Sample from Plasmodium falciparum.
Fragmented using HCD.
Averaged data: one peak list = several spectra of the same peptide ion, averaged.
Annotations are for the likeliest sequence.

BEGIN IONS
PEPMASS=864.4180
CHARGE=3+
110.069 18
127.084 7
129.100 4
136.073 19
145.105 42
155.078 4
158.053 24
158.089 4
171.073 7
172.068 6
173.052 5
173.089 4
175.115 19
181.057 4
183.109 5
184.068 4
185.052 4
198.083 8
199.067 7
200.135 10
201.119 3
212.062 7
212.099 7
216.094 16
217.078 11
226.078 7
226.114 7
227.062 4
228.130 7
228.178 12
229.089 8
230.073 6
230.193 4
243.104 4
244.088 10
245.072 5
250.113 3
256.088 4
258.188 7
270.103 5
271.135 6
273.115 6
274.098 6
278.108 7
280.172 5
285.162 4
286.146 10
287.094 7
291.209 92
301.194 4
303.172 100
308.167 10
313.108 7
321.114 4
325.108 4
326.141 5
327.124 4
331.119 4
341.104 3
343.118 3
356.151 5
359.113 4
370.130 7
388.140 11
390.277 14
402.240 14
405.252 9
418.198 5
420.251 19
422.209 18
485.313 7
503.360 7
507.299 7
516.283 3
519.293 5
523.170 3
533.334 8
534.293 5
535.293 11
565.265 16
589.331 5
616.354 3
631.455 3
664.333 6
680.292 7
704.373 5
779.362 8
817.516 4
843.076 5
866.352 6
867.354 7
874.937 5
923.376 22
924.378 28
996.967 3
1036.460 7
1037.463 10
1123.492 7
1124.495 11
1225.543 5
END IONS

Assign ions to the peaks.
291.21 y1+ +K(+144.10) | 420.25 y2+ +E | 533.33 y3+ +I | 589.33 y7++ | 704.37 y9++ +TE | 308.17 b1+ +(+144.10)-Y | 422.21 b2+ +N | 535.29 b3+ +I | 664.33 b4+ +E | 779.36 b5+ +D | 402.24 y2-H2O+ | 280.17 a1+ | 507.30 a3+ | 843.08 parent-CH4SO+++ | 516.28 K(+144.10)EN internal | 136.07 Y immonium | 145.11 intact tag

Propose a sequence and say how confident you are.
(+144.10)-YNIEDM(+15.99)EETEK(+144.10)ENEIEK(+144.10)
Estimated confidence: 99%
Lower-ranked matches: none found

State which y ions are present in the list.
y1, y2, y3, y7 and y9.

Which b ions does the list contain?
b1, b2, b3, b4 and b5.

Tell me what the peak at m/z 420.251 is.
The ion at m/z 420.251 is y2+, corresponding to the last 2 residues (EK), charge 1+.